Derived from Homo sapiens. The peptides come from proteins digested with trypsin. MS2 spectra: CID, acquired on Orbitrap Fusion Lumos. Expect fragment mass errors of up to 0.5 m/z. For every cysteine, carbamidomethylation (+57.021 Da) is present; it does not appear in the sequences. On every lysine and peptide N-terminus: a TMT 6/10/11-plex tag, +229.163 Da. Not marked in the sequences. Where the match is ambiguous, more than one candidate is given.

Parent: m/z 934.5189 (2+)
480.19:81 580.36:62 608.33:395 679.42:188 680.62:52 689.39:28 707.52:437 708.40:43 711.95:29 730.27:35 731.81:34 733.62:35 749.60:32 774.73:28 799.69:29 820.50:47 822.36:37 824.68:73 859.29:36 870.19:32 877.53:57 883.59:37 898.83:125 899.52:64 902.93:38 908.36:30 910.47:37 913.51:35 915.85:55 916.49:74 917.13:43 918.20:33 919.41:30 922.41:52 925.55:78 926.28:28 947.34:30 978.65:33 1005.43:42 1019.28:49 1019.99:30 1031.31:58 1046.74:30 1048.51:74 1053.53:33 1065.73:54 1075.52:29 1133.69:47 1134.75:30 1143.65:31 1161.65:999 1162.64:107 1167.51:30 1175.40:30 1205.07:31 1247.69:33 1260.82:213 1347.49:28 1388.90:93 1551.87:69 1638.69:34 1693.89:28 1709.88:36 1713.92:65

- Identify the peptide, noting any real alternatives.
  SYQVPMLAQLSVFR
Est. probability: 99%

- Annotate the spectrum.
  749.60 [y6] | 820.50 [y7] | 1161.65 [y10] | 1260.82 [y11] | 1388.90 [y12] | 1551.87 [y13] | 480.19 [b2] | 608.33 [b3] | 707.52 [b4] | 1048.51 [b7] | 1247.69 [b9] | 1693.89 [b13] | 916.49 [y8-NH3] | 1046.74 [y9-H2O] | 1143.65 [y10-H2O] | 689.39 [b4-H2O] | 580.36 [a3] | 679.42 [a4] | 925.55 [precursor-H2O(2+)] | 708.40 [b4 isotope] | 1162.64 [y10 isotope]

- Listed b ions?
  b2, b3, b4, b7, b9 and b13.